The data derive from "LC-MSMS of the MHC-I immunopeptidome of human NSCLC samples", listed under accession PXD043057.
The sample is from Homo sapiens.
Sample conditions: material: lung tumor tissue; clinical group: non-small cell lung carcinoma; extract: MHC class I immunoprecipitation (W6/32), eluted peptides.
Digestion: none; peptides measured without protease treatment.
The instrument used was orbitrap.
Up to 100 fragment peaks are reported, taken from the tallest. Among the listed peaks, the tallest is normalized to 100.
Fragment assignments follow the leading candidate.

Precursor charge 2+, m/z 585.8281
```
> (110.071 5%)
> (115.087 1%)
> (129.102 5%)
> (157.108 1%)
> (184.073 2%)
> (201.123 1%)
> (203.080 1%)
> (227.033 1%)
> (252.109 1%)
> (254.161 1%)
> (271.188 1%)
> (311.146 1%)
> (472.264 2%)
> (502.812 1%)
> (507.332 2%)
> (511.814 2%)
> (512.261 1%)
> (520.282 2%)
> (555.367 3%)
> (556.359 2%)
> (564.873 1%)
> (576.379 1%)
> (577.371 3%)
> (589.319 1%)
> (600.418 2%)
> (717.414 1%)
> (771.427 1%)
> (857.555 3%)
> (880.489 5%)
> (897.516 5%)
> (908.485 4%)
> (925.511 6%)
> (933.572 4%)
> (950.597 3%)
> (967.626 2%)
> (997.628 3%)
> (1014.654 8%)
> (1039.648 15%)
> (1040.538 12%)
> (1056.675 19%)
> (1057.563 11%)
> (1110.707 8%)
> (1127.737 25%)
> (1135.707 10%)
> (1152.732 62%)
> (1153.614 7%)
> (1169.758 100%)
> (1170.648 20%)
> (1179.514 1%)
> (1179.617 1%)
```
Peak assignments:
- 110.071: immonium H
- 520.282: b8^2+
- 589.319: b4
- 717.414: b5
- 771.427: b6-NH3
- 897.516: a7
- 908.485: b7-NH3
- 925.511: b7
- 1170.648: p
Top hit: RRFEKAHNL
Probability: 0.90
Calculated monoisotopic mass: 1169.6418 Da
Precursor error: -0.1 ppm
Matched intensity: 12%
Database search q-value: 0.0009
Source protein: Zinc finger protein 276 (ZNF276, Q8N554)
Protein positions: 561-569
Organism: Homo sapiens
Measured neutral mass: 1169.642 Da
Residues the ladder does not order: R1-E4, A6-H7